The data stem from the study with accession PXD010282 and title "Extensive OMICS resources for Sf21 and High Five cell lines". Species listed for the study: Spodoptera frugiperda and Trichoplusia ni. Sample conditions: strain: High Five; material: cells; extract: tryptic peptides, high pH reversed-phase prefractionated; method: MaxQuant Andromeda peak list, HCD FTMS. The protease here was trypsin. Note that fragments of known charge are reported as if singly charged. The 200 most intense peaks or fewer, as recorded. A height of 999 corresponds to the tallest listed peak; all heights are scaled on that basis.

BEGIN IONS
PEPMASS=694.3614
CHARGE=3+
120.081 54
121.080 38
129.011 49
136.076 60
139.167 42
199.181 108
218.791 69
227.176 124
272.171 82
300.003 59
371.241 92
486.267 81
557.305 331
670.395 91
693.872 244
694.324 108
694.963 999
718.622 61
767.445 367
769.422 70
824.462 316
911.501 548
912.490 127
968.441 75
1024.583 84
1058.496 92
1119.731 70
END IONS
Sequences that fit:
- ILMNPSQDSALSGPLADVPR, 99%
Modifications: none
Mass error: +0.0 ppm
Intensity explained: 52%
Bonds covered: 10 of 19
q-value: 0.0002
Source protein: Vam6/Vps39-like protein (LOC113496082, A0A7E5VRT2)
Position in protein: 709-728
Order taken from the database: M3-A10, P19-R20
Peak identities: 272.171 (y2), 371.241 (y3), 486.267 (y4), 557.305 (y5), 670.395 (y6), 767.445 (y7), 824.462 (y8), 911.501 (y9), 1024.583 (y10), 227.176 (b2), 968.441 (b9-H2O), 199.181 (a2)